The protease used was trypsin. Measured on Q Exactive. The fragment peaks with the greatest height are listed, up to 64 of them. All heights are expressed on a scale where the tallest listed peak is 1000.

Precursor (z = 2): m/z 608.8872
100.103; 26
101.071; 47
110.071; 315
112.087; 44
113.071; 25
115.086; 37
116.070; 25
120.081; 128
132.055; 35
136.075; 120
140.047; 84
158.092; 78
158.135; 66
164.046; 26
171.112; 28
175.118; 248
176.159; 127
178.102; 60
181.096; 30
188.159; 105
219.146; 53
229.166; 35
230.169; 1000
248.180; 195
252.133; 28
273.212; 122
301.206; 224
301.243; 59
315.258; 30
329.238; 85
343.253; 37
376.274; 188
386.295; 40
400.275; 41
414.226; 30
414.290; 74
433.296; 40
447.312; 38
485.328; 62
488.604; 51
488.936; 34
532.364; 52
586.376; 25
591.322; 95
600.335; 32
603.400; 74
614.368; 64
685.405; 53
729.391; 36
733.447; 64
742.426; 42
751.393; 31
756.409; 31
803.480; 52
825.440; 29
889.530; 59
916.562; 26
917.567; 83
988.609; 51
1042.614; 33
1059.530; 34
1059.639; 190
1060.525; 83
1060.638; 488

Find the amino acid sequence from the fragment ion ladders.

The precursor's neutral mass is 1215.760 Da, given m/z 608.8872 and charge 2+.

y series (read from the C-terminus; start 19.018, water plus a proton):
y1 376.274: +357.256 = K(+229.16)
y? 532.364: +156.090 = a gap that fits R, or G + V (order open)
y? 603.400: +71.036 = A
y? 803.480: +200.080 = a gap that fits A + E (order open)
y? 916.562: +113.082 = L/I
Beyond the last y ion, up to the whole peptide (MH+): 300.21 = A with the terminal +229.16

b series | from N-terminus | start H+ (1.007):
b1 301.206: +300.199 = A with the terminal +229.16
b2 414.290: +113.084 = L/I
b3 485.328: +71.038 = A
b4 614.368: +129.040 = E
b5 685.405: +71.037 = A
b6 742.426: +57.021 = G
Last b -> MH+ - H2O (whole peptide): 456.33 = a gap that fits K(+229.16) + V (order open)

Between the cleavages of b 742.426 and y 376.274, by the precursor mass: 99.07 = V

The peptide assignment is [TMT6plex]-ALAEAGVK[TMT6plex], for which the calculated mass is 1215.759 Da. Caveat: nothing in these steps tells L from I.

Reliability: confident, 99%
Matched peaks: 230.169 cleaved tag, 273.212 a1, 301.206 b1, 376.274 y1, 386.295 a2, 414.290 b2, 485.328 b3, 532.364 y3, 586.376 y4-NH3, 603.400 y4, 614.368 b4, 685.405 b5, 742.426 b6, 803.480 y6, 916.562 y7